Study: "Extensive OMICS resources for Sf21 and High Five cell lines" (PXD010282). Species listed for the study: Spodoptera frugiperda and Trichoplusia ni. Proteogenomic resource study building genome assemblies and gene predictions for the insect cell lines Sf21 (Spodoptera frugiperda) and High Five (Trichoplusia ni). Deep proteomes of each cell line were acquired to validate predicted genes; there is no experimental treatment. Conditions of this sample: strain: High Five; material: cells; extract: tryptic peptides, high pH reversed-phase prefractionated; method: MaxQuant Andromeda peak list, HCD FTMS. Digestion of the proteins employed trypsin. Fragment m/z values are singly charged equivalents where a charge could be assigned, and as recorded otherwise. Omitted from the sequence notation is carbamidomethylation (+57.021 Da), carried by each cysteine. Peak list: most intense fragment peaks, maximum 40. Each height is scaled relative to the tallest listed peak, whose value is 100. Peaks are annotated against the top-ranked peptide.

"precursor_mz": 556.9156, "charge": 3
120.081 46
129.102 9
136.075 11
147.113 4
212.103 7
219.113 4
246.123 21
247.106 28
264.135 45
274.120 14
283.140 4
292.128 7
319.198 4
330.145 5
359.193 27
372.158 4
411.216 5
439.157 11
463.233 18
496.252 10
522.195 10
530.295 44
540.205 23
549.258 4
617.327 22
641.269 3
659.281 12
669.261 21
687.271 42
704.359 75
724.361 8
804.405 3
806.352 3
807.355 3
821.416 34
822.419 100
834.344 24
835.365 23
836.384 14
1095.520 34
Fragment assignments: immonium F (120.081) | y1-H2O (129.102) | y1 (147.113) | internal-PN (212.103) | internal-PNA (283.140) | y3 (319.198) | b4 (439.157) | b5-H2O (522.195) | y5 (530.295) | b5 (540.205) | y6 (617.327) | a6 (659.281) | b6-H2O (669.261) | b6 (687.271) | y7 (704.359) | a7 (806.352) | a7 13C (807.355) | b7 (834.344)
Interpretation: DAHDTFFMSSPNATK - confident, 99%
Molecular formula: C72H105N19O25S
Precursor error: -0.0 ppm
Bond coverage: 9 of 14
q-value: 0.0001
Protein match: phenylalanine--tRNA ligase (LOC113496381, A0A7E5VSX5)
Protein's organism: Trichoplusia ni
Stretches of unproven order: D1-D4, P11-N12, A13-T14